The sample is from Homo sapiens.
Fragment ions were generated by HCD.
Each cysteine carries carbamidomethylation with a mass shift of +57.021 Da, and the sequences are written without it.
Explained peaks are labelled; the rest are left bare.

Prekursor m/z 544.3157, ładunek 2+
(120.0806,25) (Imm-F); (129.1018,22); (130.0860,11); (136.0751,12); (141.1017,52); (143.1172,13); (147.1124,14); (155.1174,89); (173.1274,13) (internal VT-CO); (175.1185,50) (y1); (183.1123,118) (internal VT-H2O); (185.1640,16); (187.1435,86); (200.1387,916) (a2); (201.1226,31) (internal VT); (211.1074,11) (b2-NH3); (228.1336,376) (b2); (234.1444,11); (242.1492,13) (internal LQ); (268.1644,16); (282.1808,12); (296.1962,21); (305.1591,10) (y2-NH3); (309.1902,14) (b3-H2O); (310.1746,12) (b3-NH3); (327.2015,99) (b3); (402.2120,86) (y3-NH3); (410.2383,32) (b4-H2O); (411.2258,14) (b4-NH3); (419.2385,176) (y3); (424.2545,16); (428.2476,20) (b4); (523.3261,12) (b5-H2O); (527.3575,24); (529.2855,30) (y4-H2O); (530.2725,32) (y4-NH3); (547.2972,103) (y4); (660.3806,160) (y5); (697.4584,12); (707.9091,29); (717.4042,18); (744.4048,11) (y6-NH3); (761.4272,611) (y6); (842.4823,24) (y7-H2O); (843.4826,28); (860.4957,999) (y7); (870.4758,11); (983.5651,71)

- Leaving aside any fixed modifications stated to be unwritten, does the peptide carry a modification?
  Nope.

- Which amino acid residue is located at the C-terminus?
  Arginine, symbol R.

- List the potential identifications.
  - NIVTLQPFR (0.99)

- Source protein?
  Thioredoxin domain-containing protein 3 (NME8, Q8N427), residues 71 to 79.